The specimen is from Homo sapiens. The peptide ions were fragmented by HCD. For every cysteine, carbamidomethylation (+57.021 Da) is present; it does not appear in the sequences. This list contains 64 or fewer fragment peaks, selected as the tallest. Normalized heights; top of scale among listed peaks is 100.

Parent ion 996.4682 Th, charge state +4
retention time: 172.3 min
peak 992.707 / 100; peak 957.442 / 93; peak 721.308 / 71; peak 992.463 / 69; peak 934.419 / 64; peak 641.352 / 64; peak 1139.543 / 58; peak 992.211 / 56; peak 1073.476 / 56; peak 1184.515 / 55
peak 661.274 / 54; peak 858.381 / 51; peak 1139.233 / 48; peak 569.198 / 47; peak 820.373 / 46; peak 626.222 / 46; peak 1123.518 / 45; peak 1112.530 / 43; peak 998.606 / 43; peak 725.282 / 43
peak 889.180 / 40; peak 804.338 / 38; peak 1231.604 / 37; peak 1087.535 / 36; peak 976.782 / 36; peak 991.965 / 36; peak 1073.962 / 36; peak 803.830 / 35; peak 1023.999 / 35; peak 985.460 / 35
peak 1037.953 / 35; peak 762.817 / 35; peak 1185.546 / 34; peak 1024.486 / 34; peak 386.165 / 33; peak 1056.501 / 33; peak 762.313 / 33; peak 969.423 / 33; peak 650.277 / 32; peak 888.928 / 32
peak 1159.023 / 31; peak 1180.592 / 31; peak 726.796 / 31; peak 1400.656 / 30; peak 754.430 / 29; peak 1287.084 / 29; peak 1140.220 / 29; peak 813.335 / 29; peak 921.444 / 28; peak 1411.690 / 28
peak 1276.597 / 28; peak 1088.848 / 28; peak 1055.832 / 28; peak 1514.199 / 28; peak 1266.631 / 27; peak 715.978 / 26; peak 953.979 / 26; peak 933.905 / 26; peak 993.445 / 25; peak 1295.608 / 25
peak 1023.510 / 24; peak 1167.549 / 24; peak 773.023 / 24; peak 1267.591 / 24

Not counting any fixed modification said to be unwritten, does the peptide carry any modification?
Yes. On the peptide: acetylation on the N-terminus.

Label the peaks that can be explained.
m/z 386.165: y3+
m/z 569.198: b4+
m/z 626.222: b5+
m/z 650.277: y5+
m/z 661.274: b11++
m/z 715.978: b19+++
m/z 721.308: y6+
m/z 725.282: b6+
m/z 726.796: b12++
m/z 762.313: b13++
m/z 762.817: b13++ M+1
m/z 803.830: b14-H2O++
m/z 804.338: b14-NH3++
m/z 820.373: y7+
m/z 933.905: b16++
m/z 957.442: y8+
m/z 969.423: b17++
m/z 991.965: precursor-H2O++++
m/z 992.211: precursor-NH3++++
m/z 992.463: precursor-NH3++++ M+1
m/z 992.707: precursor-NH3++++ M+2
m/z 1023.510: y18++
m/z 1037.953: b18++
m/z 1056.501: y9+
m/z 1073.476: b19++
m/z 1167.549: y10-NH3+
m/z 1276.597: b34+++
m/z 1295.608: y11-NH3+
m/z 1411.690: y12+

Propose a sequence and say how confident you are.
(ac)-MEEHGVTQTEHMATIEAHAVAQQVQQVHVATYTEH
Confidence in the match: confident, 99%